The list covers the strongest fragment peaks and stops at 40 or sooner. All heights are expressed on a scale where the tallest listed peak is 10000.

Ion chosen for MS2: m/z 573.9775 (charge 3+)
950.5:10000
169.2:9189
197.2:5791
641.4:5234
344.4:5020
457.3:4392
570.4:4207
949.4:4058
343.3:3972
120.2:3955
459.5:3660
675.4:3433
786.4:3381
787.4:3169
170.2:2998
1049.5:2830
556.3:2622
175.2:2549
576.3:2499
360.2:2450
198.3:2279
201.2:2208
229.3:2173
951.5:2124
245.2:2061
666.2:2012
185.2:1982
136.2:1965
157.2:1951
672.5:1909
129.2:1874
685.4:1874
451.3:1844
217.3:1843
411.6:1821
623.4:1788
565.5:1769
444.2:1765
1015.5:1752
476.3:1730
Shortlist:
#1 [Acetyl]-LHILGVM[Oxidation]EQAINAPR 65%
Matched peaks: y1 = 175.2, y3 = 343.3, y4 = 457.3, y4++ = 229.3, y5 = 570.4, y6 = 641.4, b5 = 576.3, b6 = 675.4, b7++ = 411.6, b8++ = 476.3, y1-H2O = 157.2, y6-H2O or b11-H2O++ = 623.4

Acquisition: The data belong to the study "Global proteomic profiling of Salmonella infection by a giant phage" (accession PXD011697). Sample details: organism: Salmonella enterica serovar Typhimurium; material: cells; medium: M9CA medium with glucose. Digestion of the proteins employed trypsin. Acquisition was done on Orbitrap Fusion Lumos. Fragment tolerance: 0.5 m/z.